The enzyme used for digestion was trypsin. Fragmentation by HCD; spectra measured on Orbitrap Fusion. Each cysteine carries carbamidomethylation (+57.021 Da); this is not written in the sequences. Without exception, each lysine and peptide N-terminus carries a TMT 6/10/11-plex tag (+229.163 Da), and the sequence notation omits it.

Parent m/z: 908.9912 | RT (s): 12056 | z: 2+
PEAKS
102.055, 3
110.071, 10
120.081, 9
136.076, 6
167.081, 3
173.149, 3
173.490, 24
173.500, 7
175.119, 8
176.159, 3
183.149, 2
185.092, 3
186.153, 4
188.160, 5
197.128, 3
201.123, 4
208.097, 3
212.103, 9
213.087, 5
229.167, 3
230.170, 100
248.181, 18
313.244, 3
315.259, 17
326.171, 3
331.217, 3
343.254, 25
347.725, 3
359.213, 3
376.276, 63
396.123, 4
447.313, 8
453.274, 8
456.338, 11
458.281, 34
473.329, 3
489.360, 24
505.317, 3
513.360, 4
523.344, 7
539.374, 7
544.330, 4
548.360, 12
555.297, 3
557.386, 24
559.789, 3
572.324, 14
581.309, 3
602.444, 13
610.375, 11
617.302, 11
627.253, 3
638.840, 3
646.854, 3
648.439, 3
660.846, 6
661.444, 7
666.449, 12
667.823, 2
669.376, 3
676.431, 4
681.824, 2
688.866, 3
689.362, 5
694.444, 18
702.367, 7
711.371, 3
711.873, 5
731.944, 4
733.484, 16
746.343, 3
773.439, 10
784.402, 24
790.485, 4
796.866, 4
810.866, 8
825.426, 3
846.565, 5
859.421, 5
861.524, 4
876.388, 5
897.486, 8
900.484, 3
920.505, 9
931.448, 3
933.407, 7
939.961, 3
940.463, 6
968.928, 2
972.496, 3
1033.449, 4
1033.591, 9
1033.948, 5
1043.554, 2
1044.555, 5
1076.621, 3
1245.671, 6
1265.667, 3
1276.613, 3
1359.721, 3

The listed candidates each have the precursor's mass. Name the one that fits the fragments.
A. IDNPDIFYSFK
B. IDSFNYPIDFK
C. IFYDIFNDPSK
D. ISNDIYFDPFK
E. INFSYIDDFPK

Answer: A

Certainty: 90%
Fragment matches:
m/z 120.081: immonium F
m/z 136.076: immonium Y
m/z 230.170: whole tag
m/z 315.259: a1
m/z 326.171: internal PDI
m/z 343.254: b1
m/z 376.276: y1
m/z 458.281: b2
m/z 523.344: y2
m/z 544.330: a3
m/z 555.297: b3-NH3
m/z 572.324: b3
m/z 610.375: y3
m/z 669.376: b4
m/z 773.439: y4
m/z 784.402: b5
m/z 897.486: b6
m/z 900.484: precursor-NH3 2+
m/z 920.505: y5
m/z 1033.591: y6
m/z 1044.555: b7
m/z 1245.671: y8
m/z 1359.721: y9
Probably co-isolated: EMTERLEDEEEMNAELTAK [z=3] - y2 447.313, y3 548.360, y4 661.444, y5 790.485, y6 861.524